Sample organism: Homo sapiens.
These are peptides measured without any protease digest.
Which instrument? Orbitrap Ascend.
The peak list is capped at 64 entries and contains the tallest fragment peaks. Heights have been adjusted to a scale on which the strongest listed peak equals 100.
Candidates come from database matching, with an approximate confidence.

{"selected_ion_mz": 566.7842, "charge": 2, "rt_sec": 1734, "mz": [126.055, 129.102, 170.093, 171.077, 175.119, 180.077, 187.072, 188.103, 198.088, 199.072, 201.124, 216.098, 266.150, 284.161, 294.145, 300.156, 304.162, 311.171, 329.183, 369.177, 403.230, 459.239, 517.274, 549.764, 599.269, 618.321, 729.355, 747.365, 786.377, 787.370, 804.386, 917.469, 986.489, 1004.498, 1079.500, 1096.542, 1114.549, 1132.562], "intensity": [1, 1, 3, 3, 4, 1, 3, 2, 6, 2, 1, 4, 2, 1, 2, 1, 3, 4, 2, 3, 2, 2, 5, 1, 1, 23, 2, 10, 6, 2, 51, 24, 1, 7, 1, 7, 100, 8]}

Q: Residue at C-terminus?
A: It is arginine (R).

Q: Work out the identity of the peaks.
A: [(175.119, "y1"), (304.162, "y2"), (403.230, "y3"), (517.274, "y4"), (618.321, "y5"), (747.365, "y6"), (804.386, "y7"), (917.469, "y8"), (459.239, "y8 2+"), (1004.498, "y9"), (216.098, "b2"), (329.183, "b3"), (729.355, "y6-H2O"), (786.377, "y7-H2O"), (986.489, "y9-H2O"), (198.088, "b2-H2O"), (199.072, "b2-NH3"), (311.171, "b3-H2O"), (369.177, "b4-NH3"), (599.269, "b6-NH3"), (188.103, "a2"), (1132.562, "parent"), (187.072, "int. GE"), (201.124, "int. SI"), (300.156, "int. IGE")]

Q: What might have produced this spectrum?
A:
* QSIGETNVER	99%

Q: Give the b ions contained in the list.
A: b2 and b3.

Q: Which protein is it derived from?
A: Zinc finger CCHC domain-containing protein 10 (ZCCHC10, Q8TBK6), residues 89 to 98.